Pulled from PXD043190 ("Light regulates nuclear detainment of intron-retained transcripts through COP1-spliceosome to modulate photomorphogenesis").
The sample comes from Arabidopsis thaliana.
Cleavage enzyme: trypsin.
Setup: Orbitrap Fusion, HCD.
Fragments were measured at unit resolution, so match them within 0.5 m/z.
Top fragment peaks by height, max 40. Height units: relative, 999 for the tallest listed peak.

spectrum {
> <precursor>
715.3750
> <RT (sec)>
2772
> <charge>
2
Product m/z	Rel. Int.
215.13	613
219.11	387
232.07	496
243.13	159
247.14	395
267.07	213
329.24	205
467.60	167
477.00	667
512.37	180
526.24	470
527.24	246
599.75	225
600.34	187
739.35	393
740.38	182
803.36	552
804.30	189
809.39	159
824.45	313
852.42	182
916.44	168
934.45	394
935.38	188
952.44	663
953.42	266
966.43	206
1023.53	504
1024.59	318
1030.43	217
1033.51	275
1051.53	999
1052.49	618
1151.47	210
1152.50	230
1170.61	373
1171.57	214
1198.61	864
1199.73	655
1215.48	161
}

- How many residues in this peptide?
  The peptide is 13 residues long.

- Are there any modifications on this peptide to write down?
  No, nothing to report.

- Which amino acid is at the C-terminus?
  Asparagine, written N.

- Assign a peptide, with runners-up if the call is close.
  #1 ELAGRPAEQVFVN - near certain

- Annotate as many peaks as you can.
  215.13: a2 | 232.07: y2 | 243.13: b2 | 477.00: b9++ | 526.24: b10++ | 527.24: b5 | 599.75: b11++ | 824.45: b8 | 934.45: b9-H2O | 935.38: b9-H2O iso1 | 952.44: b9 | 953.42: b9 iso1 | 1033.51: b10-H2O | 1051.53: b10 | 1052.49: b10 iso1 | 1170.61: y11-NH3 or a11 | 1198.61: b11 | 1199.73: b11 iso1

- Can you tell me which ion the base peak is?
  The peak at m/z 1051.53 is the ion b10, which here means the first 10 residues (ELAGRPAEQV), charge 1+.

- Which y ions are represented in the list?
  y2.